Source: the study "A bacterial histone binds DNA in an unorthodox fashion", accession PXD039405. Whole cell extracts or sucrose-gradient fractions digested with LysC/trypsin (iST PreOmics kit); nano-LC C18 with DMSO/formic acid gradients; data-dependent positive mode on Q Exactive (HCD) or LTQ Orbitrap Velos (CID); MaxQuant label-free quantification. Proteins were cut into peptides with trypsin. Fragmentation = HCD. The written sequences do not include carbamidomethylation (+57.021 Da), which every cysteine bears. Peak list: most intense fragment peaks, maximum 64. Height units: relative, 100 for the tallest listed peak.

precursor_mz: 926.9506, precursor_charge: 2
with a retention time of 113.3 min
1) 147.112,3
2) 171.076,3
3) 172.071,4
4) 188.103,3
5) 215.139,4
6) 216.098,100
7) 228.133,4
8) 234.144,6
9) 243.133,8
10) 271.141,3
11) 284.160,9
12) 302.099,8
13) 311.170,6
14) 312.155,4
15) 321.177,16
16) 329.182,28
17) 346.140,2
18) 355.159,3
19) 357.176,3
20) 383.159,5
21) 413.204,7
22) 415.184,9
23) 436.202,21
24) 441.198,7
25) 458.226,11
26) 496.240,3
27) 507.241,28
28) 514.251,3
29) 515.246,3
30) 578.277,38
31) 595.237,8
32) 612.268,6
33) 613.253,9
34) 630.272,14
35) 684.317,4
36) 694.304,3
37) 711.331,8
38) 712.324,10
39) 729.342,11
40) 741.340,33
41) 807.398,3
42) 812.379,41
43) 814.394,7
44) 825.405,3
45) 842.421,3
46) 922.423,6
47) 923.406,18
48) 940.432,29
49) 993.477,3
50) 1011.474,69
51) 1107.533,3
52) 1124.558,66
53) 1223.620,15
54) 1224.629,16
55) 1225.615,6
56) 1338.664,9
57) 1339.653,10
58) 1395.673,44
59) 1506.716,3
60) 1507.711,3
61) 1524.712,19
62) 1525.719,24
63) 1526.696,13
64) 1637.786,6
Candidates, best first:
  TNLEGDVLAQAYAADSSK	confident
Modifications: none
Calculated mass: 1851.8850 Da
Precursor mass error: +0.9 ppm
Species: Bdellovibrio bacteriovorus
Precursor neutral mass: 1851.887 Da
Stretches of unproven order: T1-N2
Ions assigned:
1) 147.112,3 [y(1)]
2) 171.076,3 [unassigned]
3) 172.071,4 [unassigned]
4) 188.103,3 [a(2)]
5) 215.139,4 [internal LE-CO]
6) 216.098,100 [b(2)]
7) 228.133,4 [internal NL]
8) 234.144,6 [y(2)]
9) 243.133,8 [internal LE]
10) 271.141,3 [internal AQA]
11) 284.160,9 [unassigned]
12) 302.099,8 [internal EGD]
13) 311.170,6 [b(3)-H2O]
14) 312.155,4 [b(3)-NH3]
15) 321.177,16 [y(3)]
16) 329.182,28 [b(3)]
17) 346.140,2 [unassigned]
18) 355.159,3 [unassigned]
19) 357.176,3 [internal NLE]
20) 383.159,5 [unassigned]
21) 413.204,7 [unassigned]
22) 415.184,9 [internal LEGD]
23) 436.202,21 [y(4)]
24) 441.198,7 [b(4)-NH3]
25) 458.226,11 [b(4)]
26) 496.240,3 [unassigned]
27) 507.241,28 [y(5)]
28) 514.251,3 [unassigned]
29) 515.246,3 [b(5)]
30) 578.277,38 [y(6)]
31) 595.237,8 [unassigned]
32) 612.268,6 [b(6)-H2O]
33) 613.253,9 [b(6)-NH3]
34) 630.272,14 [b(6)]
35) 684.317,4 [unassigned]
36) 694.304,3 [unassigned]
37) 711.331,8 [b(7)-H2O]
38) 712.324,10 [unassigned]
39) 729.342,11 [b(7)]
40) 741.340,33 [y(7)]
41) 807.398,3 [unassigned]
42) 812.379,41 [y(8)]
43) 814.394,7 [unassigned]
44) 825.405,3 [b(8)-NH3]
45) 842.421,3 [b(8)]
46) 922.423,6 [y(9)-H2O]
47) 923.406,18 [y(9)-NH3]
48) 940.432,29 [y(9)]
49) 993.477,3 [unassigned]
50) 1011.474,69 [y(10)]
51) 1107.533,3 [y(11)-NH3]
52) 1124.558,66 [y(11)]
53) 1223.620,15 [y(12)]
54) 1224.629,16 [y(12) isotope]
55) 1225.615,6 [unassigned]
56) 1338.664,9 [y(13)]
57) 1339.653,10 [unassigned]
58) 1395.673,44 [y(14)]
59) 1506.716,3 [y(15)-H2O]
60) 1507.711,3 [y(15)-H2O isotope]
61) 1524.712,19 [y(15)]
62) 1525.719,24 [y(15) isotope]
63) 1526.696,13 [unassigned]
64) 1637.786,6 [y(16)]